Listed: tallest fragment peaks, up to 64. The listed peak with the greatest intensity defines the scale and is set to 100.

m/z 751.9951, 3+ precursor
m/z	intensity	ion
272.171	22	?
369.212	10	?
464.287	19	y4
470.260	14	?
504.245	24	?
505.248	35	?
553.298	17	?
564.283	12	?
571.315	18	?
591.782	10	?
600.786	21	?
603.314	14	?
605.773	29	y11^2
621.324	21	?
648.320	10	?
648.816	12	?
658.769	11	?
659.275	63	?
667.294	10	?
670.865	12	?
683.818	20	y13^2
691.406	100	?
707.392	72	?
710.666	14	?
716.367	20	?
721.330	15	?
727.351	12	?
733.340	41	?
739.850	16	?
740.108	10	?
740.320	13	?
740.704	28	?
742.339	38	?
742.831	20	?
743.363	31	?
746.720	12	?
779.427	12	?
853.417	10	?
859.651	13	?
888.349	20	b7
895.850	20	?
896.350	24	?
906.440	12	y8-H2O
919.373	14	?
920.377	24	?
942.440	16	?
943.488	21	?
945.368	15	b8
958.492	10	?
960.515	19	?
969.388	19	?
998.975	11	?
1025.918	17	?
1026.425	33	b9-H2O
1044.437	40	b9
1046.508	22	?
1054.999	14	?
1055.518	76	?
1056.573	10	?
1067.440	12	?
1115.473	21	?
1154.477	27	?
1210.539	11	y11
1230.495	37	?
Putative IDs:
1) LEEEEEEGVGNDEEMAFLGK - 0.60

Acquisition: Organism: Mus musculus. Protease for the digest: trypsin. Spectra from Orbitrap Fusion Lumos, fragmentation method CID.